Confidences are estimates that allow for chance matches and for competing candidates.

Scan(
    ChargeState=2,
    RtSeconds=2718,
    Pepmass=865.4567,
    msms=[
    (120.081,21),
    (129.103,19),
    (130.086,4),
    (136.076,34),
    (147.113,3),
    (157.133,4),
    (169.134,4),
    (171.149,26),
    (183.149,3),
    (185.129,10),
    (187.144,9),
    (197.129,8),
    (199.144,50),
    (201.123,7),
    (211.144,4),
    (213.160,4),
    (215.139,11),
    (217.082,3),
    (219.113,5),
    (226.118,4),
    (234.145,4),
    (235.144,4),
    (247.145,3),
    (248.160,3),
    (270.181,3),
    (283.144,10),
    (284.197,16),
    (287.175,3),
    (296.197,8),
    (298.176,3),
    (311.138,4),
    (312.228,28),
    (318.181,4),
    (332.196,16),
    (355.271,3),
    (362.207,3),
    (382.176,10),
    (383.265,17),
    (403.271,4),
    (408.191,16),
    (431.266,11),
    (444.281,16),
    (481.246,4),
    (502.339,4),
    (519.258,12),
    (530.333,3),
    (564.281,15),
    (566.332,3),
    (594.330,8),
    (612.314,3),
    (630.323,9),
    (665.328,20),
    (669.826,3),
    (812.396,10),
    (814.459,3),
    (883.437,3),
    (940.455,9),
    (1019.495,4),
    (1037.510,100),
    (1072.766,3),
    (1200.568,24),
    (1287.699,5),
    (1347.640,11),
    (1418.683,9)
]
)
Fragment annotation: y1 +K 147.11, y2 +T 248.16, y3 +C(+57.02) 408.19, y5 +GV 564.28, y6 +T 665.33, y7 +F 812.40, y8 +A 883.44, y9 +G 940.46, y10 +P 1037.51, y10++ 519.26, y11 +Y 1200.57, y12 +F 1347.64, y13 +A 1418.68, b2 +VV 199.14, b3 +L 312.23, b4 +A 383.27, b5 +F 530.33, y1-H2O 129.10, y1-NH3 130.09, y10-H2O 1019.50, a2 171.15, a4 355.27, a5 502.34, int. LA-CO 157.13, int. LA 185.13, int. VL 213.16, int. AF 219.11, int. PGA 226.12, int. FY-CO 283.14, int. VLA 284.20, int. FY 311.14, int. LAF 332.20, int. AFY 382.18, int. VLAF 431.27, F immonium 120.08, Y immonium 136.08
Proposed sequence: VVLAFYPGAFTGVC(+57.02)TK, 0.99
Calculated monoisotopic mass: 1728.8909 Da
Precursor mass error: +4.6 ppm
Share of listed intensity explained: 79%
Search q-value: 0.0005
Measured neutral mass: 1728.899 Da

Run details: The sample: organism: SEM1b microbial consortium (Ruminiclostridium thermocellum, Coprothermobacter proteolyticus, Methanothermobacter thermautotrophicus and others); material: cells from culture; medium: spruce cellulose medium; time: 13 h. Cleaved with trypsin. The instrument in this experiment was Q Exactive; ions were fragmented by HCD.